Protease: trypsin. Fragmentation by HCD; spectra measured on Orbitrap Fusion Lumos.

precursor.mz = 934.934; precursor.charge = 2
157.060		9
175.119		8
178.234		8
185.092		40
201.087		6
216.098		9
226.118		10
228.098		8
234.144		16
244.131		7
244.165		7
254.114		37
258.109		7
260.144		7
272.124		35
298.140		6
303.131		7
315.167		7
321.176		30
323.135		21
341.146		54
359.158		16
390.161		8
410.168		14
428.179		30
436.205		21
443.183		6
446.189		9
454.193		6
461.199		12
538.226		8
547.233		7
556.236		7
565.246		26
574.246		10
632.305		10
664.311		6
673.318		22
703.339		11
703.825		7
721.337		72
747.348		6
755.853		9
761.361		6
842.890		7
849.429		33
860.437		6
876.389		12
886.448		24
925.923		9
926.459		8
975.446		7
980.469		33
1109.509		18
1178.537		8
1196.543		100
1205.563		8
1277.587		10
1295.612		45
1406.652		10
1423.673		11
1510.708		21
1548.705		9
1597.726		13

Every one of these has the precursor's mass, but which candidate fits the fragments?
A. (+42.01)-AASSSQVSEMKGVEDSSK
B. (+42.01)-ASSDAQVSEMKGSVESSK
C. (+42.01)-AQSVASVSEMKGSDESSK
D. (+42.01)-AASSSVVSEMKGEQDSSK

A
Ion types: b and y; matched: 24 for A, 4 for B, 5 for C and 13 for D.

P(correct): 0.99
Peak annotations: 1196.543: y11, 721.337: y7, 341.146: b4-H2O, 1295.612: y12, 185.092: b2, 254.114: b3-H2O, 272.124: b3, 849.429: y8, 980.469: y9, 428.179: b5-H2O, 321.176: y3, 565.246: y5, 673.318: b7, 1510.708: y14, 436.205: y4, 1109.509: y10, 359.158: b4, 234.144: y2, 1597.726: y15, 1423.673: y13, 574.246: b6, 1277.587: y12-H2O, 1406.652: y13-NH3, 446.189: b5, 925.923: p-H2O++, 216.098: internal-SQ, 1548.705: b15, 755.853: y14++, 1205.563: b12, 390.161: internal-SSSQ, 1178.537: y11-H2O, 244.131: a3, 556.236: b6-H2O, 303.131: internal-SSQ, 315.167: internal-SQV, 547.233: y5-H2O, 260.144: internal-MK, 842.890: y16++, 703.825: y13-NH3++, 664.311: y6, 747.348: y14-NH3++